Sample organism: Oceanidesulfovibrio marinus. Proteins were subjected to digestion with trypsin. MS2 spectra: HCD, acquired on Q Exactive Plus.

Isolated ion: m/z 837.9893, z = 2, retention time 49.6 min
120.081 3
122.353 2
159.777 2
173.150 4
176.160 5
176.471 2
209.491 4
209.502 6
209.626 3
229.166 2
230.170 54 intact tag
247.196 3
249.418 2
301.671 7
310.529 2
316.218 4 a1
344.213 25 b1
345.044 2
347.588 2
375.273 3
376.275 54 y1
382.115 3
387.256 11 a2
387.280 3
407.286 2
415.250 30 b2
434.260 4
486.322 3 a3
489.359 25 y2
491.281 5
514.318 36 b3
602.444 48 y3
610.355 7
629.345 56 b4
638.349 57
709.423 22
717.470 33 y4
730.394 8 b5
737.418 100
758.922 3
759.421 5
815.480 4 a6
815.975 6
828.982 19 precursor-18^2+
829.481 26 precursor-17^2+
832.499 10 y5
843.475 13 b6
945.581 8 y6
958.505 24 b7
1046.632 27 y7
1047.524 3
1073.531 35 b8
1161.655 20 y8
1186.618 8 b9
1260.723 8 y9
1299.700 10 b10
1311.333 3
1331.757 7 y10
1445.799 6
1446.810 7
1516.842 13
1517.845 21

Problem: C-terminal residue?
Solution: Lysine [K].

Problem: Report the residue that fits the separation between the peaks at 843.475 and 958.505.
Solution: Here the gap is 115.030, a match for aspartate (D) with its residue mass of 115.027.

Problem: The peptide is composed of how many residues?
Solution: Residue count: 11.

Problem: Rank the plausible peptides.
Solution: (tmt)-NAVDTLDDILK(tmt)
Confidence in the match: 0.99
Lower-ranked matches: none